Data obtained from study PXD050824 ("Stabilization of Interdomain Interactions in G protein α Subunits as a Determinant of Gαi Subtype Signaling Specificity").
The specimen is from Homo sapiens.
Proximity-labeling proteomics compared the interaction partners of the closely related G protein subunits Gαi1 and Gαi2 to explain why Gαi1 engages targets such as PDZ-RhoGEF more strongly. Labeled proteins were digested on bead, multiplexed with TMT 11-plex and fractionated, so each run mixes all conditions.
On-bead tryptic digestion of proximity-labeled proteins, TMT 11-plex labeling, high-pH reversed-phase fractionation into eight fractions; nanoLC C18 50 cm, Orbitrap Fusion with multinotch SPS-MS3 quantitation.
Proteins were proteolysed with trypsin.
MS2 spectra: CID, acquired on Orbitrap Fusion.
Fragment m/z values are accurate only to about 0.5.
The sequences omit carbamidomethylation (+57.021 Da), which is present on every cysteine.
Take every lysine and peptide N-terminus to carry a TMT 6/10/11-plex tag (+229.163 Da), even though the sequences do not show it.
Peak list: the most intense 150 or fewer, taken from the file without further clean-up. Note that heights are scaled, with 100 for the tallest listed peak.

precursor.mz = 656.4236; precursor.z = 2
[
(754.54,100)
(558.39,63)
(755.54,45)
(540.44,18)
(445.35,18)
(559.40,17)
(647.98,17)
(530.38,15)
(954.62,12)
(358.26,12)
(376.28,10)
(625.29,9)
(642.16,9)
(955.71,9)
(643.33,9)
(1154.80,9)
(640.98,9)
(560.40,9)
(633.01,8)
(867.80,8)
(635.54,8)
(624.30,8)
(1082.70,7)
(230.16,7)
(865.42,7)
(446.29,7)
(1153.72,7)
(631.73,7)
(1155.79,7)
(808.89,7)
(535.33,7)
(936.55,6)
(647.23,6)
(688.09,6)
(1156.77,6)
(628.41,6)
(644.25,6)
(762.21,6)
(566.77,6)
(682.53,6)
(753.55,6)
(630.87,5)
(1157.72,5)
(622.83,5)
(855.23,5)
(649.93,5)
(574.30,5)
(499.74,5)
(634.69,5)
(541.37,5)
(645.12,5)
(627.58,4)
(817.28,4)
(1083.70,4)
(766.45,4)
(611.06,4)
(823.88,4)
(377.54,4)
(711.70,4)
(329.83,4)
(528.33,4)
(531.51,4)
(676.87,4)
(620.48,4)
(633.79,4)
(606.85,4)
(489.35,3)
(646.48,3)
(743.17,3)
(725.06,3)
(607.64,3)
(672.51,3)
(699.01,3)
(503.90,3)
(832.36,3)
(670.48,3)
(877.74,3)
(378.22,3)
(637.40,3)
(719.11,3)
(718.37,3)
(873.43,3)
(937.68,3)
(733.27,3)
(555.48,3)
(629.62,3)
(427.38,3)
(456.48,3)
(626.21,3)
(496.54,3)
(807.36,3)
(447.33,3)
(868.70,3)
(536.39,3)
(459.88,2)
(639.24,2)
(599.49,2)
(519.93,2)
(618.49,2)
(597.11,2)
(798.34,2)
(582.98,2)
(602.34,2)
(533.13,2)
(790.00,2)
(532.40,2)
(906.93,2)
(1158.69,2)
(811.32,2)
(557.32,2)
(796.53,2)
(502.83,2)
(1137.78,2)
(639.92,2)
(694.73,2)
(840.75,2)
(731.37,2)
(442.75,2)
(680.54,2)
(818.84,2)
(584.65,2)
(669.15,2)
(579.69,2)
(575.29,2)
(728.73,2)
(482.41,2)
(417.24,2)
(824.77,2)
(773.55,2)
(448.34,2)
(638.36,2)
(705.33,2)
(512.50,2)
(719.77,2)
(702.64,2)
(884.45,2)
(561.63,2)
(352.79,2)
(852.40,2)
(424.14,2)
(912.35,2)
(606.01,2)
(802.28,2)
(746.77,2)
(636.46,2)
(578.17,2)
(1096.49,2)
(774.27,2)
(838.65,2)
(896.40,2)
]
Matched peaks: y1 376.28, y3 560.40, y5 754.54, y6 867.80, y7 954.62, b1 358.26, b2 445.35, b3 558.39, b2-18 427.38, b3-18 540.44, b4-18 637.40, a3 530.38, b2+i 446.29, b3+i 559.40, y5+i 755.54, y6+i 868.70, y7+i 955.71
Plausible peptides:
#1 QSLPPLAK	0.98
Mods: only the fixed ones | Calculated monoisotopic mass: 1310.8328 Da | Mass error: -0.1 ppm | Intensity explained: 41% | Protein match: Ras association domain-containing protein 8 (RASSF8, Q8NHQ8) | Taxon: Homo sapiens | Order taken from the database: L6-A7